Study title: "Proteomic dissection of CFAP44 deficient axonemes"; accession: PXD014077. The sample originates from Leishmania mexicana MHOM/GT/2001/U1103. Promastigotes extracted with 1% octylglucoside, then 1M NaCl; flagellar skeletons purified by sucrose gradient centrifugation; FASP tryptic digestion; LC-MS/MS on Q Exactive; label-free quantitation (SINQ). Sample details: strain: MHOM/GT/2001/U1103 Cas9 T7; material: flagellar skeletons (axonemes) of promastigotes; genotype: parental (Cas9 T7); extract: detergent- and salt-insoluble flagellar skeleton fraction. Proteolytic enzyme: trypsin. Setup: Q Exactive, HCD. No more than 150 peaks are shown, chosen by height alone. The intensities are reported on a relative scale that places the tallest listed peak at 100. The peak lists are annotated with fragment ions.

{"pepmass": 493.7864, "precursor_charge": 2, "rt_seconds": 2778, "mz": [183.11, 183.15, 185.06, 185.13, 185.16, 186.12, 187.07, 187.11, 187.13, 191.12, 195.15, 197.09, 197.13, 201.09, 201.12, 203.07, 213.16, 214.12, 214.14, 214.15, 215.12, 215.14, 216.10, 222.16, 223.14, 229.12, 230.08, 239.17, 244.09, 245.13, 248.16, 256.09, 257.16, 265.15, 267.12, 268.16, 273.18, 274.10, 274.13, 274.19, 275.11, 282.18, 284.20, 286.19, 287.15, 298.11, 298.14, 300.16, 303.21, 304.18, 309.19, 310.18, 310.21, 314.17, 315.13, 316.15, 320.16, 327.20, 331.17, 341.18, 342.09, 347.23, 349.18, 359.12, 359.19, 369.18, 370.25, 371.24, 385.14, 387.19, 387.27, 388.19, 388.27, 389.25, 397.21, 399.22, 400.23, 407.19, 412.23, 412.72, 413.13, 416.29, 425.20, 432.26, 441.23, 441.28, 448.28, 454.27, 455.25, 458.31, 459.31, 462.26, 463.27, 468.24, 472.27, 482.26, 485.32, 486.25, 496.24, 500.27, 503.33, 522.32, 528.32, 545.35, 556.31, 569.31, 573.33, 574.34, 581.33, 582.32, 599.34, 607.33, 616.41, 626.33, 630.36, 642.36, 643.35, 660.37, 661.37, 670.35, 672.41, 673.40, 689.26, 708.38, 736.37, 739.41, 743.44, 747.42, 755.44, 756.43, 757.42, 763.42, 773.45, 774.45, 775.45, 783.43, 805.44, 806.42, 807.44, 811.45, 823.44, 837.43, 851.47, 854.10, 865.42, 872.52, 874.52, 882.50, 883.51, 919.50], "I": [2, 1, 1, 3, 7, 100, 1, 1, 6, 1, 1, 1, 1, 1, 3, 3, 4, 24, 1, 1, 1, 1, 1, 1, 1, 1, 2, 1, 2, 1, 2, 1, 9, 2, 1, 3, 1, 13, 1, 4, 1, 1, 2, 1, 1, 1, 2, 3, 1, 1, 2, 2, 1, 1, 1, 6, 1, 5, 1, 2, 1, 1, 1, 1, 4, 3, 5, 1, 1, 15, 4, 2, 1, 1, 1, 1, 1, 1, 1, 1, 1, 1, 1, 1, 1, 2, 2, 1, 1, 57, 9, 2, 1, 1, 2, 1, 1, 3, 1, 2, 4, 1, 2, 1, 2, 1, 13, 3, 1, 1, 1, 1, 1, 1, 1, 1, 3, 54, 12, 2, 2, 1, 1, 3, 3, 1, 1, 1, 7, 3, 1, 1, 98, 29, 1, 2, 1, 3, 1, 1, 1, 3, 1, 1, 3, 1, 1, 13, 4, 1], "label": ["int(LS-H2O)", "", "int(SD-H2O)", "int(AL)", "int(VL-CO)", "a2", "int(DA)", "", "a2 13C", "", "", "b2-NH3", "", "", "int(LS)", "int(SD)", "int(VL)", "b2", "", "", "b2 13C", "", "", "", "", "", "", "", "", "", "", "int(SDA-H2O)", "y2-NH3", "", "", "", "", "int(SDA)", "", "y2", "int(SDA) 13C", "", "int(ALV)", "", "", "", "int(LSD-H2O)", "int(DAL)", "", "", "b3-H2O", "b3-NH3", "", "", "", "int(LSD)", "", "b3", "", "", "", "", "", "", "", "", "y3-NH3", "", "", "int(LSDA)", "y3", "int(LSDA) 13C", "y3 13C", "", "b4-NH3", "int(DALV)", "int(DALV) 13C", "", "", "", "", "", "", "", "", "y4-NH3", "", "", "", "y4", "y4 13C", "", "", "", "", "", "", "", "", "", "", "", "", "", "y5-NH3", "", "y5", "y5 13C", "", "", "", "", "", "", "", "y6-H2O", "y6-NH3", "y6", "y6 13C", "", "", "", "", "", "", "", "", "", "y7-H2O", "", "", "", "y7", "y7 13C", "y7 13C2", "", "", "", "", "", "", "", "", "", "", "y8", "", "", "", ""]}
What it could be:
1. NVLSDALVR - high, 99%
PTMs: none; Chemical formula: C42H75N13O14; Calculated mass: 985.5556 Da; Mass error: +2.6 ppm; Explained intensity: 81%; Precursor neutral mass: 985.558 Da; Residues the ladder does not order: V8-R9